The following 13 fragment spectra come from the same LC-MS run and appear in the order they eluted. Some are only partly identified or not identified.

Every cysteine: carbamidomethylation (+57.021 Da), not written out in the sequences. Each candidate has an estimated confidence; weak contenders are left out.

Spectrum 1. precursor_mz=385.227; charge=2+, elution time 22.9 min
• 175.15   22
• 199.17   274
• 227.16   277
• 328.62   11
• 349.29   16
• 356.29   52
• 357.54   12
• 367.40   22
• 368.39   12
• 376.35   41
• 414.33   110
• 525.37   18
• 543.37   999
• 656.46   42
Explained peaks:
ion	m/z
y5	543.37
b2	227.16
a2	199.17
y4	414.33
b3	356.29
y6	656.46
prec-H2O++	376.35
y5-H2O	525.37
Proposed peptide: IIEGTAR(+10.01) (confidence 0.99)
Elemental formula: C26[13C]6H58N6[15N]4O11 | Source protein: Large ribosomal subunit protein uL11 (rplK, P0A0F1)

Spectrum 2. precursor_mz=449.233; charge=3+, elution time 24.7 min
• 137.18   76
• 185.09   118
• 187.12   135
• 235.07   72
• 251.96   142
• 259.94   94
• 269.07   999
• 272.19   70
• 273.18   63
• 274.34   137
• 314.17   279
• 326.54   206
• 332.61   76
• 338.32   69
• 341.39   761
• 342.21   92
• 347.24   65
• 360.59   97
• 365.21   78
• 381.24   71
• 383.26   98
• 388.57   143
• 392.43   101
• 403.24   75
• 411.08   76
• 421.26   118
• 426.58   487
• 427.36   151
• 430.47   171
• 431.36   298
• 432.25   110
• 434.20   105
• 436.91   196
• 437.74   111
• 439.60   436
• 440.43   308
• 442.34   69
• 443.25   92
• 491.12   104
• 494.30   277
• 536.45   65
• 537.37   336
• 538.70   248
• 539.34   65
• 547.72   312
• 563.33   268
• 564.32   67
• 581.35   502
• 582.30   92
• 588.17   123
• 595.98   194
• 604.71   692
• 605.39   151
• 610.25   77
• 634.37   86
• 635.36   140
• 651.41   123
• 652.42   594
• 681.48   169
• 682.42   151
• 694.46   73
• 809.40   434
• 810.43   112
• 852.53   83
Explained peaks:
ion	m/z
y10++	604.71
y5	652.42
b5 or b10++	581.35
y7++	426.58
b7	809.40
y4	537.37
y9++	547.72
y2	314.17
b4	494.30
b5-H2O	563.33
y10-H2O++	595.98
y5-NH3	635.36
y1	185.09
b7 isotope	810.43
y6++	383.26
prec-H2O+++	443.25
y5-H2O	634.37
y7	852.53
b3	365.21
b6	694.46
b2-NH3	235.07
b3-H2O	347.24
Proposed peptide: HNIESIDSK(+8.01)ER(+10.01) (confidence 0.99)
Elemental formula: C42[13C]12H90N12[15N]6O21

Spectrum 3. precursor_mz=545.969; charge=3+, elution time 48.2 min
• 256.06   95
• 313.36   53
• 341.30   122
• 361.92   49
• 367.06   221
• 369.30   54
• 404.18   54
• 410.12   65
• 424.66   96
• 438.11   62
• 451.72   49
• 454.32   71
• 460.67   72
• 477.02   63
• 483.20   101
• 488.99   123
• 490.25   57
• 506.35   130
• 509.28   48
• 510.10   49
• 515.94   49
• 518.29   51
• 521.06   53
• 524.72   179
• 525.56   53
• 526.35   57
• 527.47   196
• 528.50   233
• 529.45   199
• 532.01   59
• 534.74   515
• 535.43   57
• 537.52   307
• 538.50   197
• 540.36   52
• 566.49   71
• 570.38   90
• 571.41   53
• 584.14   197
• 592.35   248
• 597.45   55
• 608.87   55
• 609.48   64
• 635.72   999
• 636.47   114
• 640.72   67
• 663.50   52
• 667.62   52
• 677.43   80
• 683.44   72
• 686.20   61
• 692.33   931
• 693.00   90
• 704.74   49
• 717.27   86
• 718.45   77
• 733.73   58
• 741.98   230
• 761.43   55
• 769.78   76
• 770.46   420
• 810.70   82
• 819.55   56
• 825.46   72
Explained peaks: nothing assigned
Proposed peptide: unidentified

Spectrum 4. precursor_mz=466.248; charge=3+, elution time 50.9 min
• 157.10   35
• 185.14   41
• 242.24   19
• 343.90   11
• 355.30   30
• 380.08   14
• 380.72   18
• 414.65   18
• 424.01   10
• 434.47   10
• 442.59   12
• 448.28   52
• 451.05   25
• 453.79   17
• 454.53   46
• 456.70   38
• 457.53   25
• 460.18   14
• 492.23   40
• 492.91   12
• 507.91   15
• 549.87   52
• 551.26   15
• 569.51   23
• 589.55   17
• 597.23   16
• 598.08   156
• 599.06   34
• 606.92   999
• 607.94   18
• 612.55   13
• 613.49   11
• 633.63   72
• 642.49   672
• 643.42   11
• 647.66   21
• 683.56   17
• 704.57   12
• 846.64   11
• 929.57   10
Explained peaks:
ion	m/z
y10++	606.92
y11++	642.49
y10-H2O++	598.08
y11-H2O++	633.63
y9++	549.87
b2	185.14
y8++	492.23
y3	355.30
y5	569.51
y6	683.56
Proposed peptide: LANDHYNTLISK(+8.01) (confidence 0.99)
Elemental formula: C55[13C]6H97N15[15N]2O20

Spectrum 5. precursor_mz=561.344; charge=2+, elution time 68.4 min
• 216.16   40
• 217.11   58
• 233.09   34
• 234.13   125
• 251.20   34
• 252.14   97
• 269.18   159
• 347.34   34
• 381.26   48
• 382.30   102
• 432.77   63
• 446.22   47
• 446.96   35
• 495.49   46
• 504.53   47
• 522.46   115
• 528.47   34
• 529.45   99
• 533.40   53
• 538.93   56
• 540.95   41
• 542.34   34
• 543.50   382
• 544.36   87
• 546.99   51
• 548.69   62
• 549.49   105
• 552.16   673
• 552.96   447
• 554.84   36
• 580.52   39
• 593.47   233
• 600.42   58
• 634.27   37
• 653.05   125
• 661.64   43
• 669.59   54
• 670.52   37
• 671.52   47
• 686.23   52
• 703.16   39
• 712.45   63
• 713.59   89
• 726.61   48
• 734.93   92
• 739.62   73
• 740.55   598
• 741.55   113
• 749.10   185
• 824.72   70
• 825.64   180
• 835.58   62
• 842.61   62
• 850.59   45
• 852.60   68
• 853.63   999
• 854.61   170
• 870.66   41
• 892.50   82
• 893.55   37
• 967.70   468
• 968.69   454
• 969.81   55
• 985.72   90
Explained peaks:
ion	m/z
b7	853.63
prec-H2O++	552.16
b6	740.55
b8	967.70
b5	593.47
a7 or y7-NH3	825.64
b7 isotope	854.61
y2	269.18
b4	522.46
b6 isotope	741.55
y3	382.30
y4	529.45
y6	713.59
b7-H2O	835.58
y7	842.61
y5	600.42
a3	381.26
y2-H2O	251.20
Proposed peptide: IR(+10.01)ELAFLNK(+8.01) (confidence 0.99)
Elemental formula: C39[13C]12H86N8[15N]6O13

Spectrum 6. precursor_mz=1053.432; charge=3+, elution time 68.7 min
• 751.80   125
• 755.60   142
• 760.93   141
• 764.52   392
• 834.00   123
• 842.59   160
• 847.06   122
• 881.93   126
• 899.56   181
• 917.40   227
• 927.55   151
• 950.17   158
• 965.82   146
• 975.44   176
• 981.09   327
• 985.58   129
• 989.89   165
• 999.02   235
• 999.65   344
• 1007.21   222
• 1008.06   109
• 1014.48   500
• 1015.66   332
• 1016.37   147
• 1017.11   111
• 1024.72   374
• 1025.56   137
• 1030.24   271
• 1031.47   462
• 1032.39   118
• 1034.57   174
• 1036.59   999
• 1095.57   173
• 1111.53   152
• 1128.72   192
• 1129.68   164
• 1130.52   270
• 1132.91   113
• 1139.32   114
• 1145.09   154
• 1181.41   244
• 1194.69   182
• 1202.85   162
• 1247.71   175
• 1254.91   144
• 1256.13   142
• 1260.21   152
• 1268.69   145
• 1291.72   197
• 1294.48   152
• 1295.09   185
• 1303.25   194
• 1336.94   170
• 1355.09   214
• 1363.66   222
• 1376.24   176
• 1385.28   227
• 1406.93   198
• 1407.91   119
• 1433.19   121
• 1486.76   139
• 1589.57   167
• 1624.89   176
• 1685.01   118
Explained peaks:
ion	m/z
y8	1014.48
y6	764.52
y8 isotope	1015.66
b16-H2O++	1007.21
y10	1291.72
y9	1128.72
b9-NH3	1095.57
y9 isotope	1129.68
y18++	1145.09
y7	927.55
b16++	1016.37
Proposed peptide: YNNYSNNNQSYNYNNYNSYNTNSYR(+10.01) (confidence 0.90)
Elemental formula: C128[13C]6H178N36[15N]4O50 | Source protein: Staphylococcal secretory antigen ssaA2 (ssaA2, Q99RX4)

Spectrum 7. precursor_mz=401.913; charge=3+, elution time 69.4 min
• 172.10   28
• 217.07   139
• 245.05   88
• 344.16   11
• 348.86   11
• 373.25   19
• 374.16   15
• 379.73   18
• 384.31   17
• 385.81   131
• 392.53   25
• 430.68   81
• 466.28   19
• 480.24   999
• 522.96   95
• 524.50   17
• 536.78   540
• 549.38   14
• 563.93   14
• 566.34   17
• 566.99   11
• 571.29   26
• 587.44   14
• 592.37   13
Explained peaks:
ion	m/z
y8++	480.24
y9++	536.78
a2	217.07
b2	245.05
y7++	430.68
Proposed peptide: MLVDR(+10.01)PTLLK(+8.01) (confidence 0.85)
Elemental formula: C41[13C]12H96N8[15N]6O14S | Source protein: Mannosyl-glycoprotein endo-beta-N-acetylglucosamidase (NWMN_1667, A0A0H3KH72)

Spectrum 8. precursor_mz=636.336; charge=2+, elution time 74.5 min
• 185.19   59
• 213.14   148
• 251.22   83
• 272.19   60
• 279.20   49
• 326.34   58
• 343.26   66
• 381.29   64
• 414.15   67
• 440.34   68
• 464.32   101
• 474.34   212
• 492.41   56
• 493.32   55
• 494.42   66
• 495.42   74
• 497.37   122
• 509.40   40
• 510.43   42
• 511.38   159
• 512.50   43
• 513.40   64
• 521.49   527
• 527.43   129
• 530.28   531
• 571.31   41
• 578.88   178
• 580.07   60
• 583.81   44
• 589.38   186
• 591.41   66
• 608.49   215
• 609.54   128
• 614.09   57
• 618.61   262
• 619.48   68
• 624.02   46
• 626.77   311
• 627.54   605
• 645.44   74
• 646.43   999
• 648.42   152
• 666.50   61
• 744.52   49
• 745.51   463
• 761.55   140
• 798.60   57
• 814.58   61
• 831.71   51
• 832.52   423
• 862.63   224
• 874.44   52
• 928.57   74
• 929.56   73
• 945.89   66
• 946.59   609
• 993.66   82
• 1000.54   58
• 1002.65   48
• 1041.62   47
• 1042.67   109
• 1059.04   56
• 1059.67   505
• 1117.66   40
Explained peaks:
ion	m/z
y6	646.43
y9	946.59
prec-H2O++	627.54
y10++	530.28
y10-H2O++	521.49
y10	1059.67
y7	745.51
y8	832.52
b6-H2O	608.49
y4	474.34
y5	589.38
b2	213.14
b5	527.43
y10-NH3	1042.67
y9-H2O	928.57
b4	440.34
y3	343.26
y8-H2O	814.58
b7-NH3	666.50
y2	272.19
b10	1000.54
b8	798.60
y10-H2O	1041.62
b5-NH3	510.43
b5-H2O	509.40
Proposed peptide: LVINSVGDMASR(+10.01) (confidence 0.99)
Elemental formula: C46[13C]6H92N12[15N]4O18S | Source protein: Histidine--tRNA ligase (hisS, A6QHH3)

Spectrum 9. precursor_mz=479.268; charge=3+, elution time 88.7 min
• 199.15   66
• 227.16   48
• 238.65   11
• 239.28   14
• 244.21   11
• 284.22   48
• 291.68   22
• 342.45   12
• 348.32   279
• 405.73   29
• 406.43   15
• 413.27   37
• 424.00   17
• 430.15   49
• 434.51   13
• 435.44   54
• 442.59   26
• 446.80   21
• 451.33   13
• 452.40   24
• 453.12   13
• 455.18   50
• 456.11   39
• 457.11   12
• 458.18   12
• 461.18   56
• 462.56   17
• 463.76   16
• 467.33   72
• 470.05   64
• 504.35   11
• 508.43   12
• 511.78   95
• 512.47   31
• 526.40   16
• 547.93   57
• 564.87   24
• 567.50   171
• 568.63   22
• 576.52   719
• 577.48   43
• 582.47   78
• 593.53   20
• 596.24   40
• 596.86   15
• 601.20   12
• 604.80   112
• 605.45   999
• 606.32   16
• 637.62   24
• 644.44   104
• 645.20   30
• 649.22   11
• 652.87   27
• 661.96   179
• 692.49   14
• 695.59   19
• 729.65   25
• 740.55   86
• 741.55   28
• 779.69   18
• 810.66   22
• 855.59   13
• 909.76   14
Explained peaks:
ion	m/z
y5 or y11++	605.45
y12++	661.96
a2	199.15
y10++	547.93
b2	227.16
y8++	446.80
Proposed peptide: LLDSDLSSLHISK(+8.01) (confidence 0.99)
Elemental formula: C56[13C]6H106N14[15N]2O22

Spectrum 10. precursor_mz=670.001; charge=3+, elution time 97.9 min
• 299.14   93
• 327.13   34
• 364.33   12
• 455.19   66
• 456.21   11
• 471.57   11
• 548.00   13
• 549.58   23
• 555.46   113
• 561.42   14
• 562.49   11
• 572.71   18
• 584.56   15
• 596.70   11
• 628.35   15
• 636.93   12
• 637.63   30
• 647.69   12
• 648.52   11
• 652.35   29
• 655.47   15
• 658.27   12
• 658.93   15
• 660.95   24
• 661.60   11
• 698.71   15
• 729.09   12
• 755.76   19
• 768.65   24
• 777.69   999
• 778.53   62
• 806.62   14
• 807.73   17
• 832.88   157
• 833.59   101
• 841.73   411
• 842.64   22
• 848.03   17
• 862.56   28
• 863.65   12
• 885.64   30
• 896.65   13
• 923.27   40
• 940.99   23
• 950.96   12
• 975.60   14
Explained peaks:
ion	m/z
y13++	777.69
y14++	841.73
y14-H2O++ or y14-NH3++	832.88
y14-H2O+++	555.46
a2	299.14
b3	455.19
y15++	923.27
b2	327.13
b3 isotope	456.21
Proposed peptide: YYQPLAQTFQMPTHFK(+8.01) (confidence 0.99)
Elemental formula: C89[13C]6H134N20[15N]2O24S | Source protein: Uncharacterized protein (NWMN_0984, A0A0H3KFR4)

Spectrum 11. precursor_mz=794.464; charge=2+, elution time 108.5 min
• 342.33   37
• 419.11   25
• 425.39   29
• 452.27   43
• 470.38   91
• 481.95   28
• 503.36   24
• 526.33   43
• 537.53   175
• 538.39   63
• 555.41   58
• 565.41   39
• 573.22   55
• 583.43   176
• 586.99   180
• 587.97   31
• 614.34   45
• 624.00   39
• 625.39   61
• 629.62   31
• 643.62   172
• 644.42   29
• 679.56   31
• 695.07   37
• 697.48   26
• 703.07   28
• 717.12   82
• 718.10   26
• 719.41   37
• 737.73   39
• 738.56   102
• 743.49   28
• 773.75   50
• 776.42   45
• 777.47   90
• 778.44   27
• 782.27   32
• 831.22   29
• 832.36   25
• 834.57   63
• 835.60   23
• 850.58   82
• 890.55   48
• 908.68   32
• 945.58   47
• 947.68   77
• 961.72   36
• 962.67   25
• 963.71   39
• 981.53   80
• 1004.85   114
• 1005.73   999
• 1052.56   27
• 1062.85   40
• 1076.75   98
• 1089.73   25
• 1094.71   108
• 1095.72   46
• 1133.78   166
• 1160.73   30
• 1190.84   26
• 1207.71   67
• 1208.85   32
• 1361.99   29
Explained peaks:
ion	m/z
y9	1005.73
b6	583.43
y11	1133.78
y6	738.56
y10	1076.75
b9	850.58
y7-NH3	834.57
y5	625.39
a6	555.41
y8-H2O	890.55
y4	526.33
b11	1062.85
y12++	624.00
b6-H2O	565.41
b10	963.71
b3	342.33
y8	908.68
y13	1361.99
b12	1190.84
y9++	503.36
y7-NH3 isotope	835.60
Proposed peptide: LLDLGAPGIIVQNEK(+8.01) (confidence 0.99)
Elemental formula: C65[13C]6H122N16[15N]2O22

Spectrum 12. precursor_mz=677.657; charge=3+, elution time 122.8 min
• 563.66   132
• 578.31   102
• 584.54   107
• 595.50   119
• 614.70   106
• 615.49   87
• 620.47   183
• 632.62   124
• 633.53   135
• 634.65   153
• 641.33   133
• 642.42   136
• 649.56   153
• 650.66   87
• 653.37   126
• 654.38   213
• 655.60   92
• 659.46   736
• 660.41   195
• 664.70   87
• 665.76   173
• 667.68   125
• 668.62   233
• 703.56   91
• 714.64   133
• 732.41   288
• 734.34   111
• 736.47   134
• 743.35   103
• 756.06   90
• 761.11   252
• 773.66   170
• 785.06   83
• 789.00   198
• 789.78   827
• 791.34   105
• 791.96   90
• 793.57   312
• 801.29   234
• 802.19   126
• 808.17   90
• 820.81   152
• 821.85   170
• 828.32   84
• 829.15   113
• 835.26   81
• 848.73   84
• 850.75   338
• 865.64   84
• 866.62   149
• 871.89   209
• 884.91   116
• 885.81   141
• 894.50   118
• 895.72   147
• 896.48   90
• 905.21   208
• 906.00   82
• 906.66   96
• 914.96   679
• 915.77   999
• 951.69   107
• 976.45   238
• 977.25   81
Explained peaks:
ion	m/z
y16++	915.77
b12++	659.46
b7	801.29
b7 isotope	802.19
Proposed peptide: NSIIDEEDSSQVVDAMLR(+10.01) (confidence 0.50)

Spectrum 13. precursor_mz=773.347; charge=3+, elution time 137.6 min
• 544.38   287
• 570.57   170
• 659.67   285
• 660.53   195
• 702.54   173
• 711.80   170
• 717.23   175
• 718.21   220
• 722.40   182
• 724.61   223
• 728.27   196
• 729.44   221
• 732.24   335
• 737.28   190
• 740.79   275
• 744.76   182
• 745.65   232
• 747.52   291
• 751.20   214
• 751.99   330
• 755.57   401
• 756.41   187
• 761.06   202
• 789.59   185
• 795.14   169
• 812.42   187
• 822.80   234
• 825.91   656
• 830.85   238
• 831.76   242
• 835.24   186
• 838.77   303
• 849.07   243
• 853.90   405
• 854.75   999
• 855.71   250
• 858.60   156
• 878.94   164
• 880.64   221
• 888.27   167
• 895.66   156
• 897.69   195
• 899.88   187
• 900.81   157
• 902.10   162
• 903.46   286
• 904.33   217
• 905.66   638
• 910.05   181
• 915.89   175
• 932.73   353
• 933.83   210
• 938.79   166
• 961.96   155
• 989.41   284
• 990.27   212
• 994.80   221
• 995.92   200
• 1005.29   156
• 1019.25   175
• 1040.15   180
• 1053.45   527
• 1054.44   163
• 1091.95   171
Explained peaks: nothing assigned
Proposed peptide: no reliable match

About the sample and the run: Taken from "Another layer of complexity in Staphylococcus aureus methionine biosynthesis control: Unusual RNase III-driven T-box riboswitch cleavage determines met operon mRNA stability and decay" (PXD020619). Organism: Staphylococcus aureus subsp. aureus str. Newman. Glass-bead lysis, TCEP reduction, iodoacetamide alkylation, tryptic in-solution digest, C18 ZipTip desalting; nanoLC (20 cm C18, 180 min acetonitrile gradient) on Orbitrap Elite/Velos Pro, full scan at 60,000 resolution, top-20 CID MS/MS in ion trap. Proteolytic enzyme: trypsin. These are CID spectra. MS2 resolution: low (0.5 m/z tolerance).